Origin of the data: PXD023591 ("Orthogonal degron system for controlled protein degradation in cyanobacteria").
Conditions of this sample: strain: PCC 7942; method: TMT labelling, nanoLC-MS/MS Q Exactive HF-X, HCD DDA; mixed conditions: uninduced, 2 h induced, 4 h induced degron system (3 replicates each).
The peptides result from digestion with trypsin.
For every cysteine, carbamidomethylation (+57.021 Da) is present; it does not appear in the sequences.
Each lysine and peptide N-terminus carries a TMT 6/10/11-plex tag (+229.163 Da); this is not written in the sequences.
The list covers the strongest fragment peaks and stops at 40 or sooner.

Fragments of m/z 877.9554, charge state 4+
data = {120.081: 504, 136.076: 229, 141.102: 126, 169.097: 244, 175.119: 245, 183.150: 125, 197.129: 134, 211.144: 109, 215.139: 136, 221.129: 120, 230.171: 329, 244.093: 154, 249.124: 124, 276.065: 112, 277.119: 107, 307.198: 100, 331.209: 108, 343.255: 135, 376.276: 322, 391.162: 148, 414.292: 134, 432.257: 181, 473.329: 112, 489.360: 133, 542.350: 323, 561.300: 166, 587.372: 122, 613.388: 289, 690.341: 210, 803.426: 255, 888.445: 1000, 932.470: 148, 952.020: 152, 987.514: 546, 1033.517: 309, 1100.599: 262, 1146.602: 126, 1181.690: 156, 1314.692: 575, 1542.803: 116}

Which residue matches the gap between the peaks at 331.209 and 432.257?
Peak-to-peak difference 101.048; matches threonine (T), residue mass 101.048.

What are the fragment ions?
y_1 +R 175.119, y_3 +GV 331.209, y_4 +T 432.257, y_5 +E 561.300, y_6 +E 690.341, y_7 +L 803.426, y_8 +E 932.470, y_9 +T 1033.517, y_10 +L 1146.602, y_12 +PA 1314.692, y_14 +DL 1542.803, b_1 +L 343.255, b_2 +A 414.292, b_3 +Q 542.350, b_4 +A 613.388, b_6 +CD 888.445, b_7 +V 987.514, b_8 +I 1100.599, internal PA-CO 141.102, internal PA 169.097, internal LP-CO 183.150, internal IT-H2O 197.129, internal LP 211.144, internal IT 215.139, internal TF-CO 221.129, internal EN 244.093, internal TF 249.124, internal CD 276.065, internal FE 277.119, internal FEN 391.162, imm(F) 120.081, whole tag 230.171

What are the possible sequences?
LAQACDVITFENEFVDLPALTELEETGVR
Match probability: 99%